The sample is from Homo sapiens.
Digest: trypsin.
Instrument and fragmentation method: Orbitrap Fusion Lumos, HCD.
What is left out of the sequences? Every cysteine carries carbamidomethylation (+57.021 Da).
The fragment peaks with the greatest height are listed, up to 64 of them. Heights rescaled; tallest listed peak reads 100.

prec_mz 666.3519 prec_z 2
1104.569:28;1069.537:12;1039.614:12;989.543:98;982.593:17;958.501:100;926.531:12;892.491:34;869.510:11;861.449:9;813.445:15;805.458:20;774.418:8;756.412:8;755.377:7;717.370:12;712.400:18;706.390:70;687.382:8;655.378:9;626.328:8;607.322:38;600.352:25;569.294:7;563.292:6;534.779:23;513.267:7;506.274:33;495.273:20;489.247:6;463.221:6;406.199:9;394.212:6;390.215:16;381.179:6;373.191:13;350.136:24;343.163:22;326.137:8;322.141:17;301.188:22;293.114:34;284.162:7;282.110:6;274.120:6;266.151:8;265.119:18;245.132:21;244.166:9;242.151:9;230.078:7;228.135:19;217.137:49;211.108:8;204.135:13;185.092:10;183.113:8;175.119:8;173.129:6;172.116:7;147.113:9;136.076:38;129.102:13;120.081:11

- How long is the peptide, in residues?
  12 residues.

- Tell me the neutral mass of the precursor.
  Take the m/z, subtract 1.00728, multiply what remains by 2, and you get 1330.689 Da.

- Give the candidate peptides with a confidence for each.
    LNDPSVVTPFSR, 0.99

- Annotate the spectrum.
  989.54 [y(9)], 706.39 [y(6)], 607.32 [y(5)], 892.49 [y(8)], 506.27 [y(4)], 1104.57 [y(10)], 343.16 [b(3)], 805.46 [y(7)], 495.27 [y(9)++], 228.14 [b(2)], 120.08 [immonium F], 211.11 [b(2)-NH3], 175.12 [y(1)], 266.15 [int. PSV-H2O], 326.14 [b(3)-NH3], 284.16 [int. PSV], 489.25 [y(4)-NH3]

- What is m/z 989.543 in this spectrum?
  m/z 989.543 is identified as y(9), representing the last 9 residues (PSVVTPFSR), charge 1+.

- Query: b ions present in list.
  b2 and b3.

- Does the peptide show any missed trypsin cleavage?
  Count: 0.

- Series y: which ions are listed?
  y1, y4, y5, y6, y7, y8, y9 and y10.